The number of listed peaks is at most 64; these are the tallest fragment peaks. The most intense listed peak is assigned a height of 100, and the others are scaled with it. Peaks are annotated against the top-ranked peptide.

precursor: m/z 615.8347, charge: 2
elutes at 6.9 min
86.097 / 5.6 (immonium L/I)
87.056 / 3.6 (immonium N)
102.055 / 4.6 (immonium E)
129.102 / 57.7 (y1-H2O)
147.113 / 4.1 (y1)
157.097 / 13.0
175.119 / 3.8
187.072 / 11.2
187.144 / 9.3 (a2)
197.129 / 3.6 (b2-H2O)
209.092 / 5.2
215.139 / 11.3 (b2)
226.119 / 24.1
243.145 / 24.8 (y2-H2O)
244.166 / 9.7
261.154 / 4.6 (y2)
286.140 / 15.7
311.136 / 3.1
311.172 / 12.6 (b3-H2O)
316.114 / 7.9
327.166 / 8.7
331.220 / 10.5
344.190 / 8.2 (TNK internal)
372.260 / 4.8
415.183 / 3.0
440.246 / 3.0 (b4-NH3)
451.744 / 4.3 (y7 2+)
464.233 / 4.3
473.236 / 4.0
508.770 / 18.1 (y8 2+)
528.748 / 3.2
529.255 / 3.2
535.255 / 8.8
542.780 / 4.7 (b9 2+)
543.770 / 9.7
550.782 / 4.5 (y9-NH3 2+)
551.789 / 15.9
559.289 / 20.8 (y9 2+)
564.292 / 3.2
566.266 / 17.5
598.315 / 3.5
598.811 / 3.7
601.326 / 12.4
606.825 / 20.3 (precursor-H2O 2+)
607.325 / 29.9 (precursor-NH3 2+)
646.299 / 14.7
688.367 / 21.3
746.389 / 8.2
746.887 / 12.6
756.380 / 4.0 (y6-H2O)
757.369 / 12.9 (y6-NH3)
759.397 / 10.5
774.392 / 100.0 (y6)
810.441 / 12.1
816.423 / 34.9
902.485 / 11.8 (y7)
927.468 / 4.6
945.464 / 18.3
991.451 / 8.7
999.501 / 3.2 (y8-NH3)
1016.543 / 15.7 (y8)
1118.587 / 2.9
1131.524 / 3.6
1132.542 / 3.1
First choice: LTNKPMRENK, 0.99
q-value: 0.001
Observed mass: 1229.655 Da
Likely interfering peptide: VGEEGASGGDKPK [z=2] - b2 157.097, y2 244.166, b3 286.140, y3 372.260, b4 415.183, y6 601.326, y8 759.397, y9 816.423, y10 945.464, y12 1131.524

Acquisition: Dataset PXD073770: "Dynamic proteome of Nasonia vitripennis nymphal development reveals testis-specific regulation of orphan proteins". The sample under study is from Nasonia vitripennis. Proteolytic enzyme: trypsin. Acquisition was done on Q Exactive HF.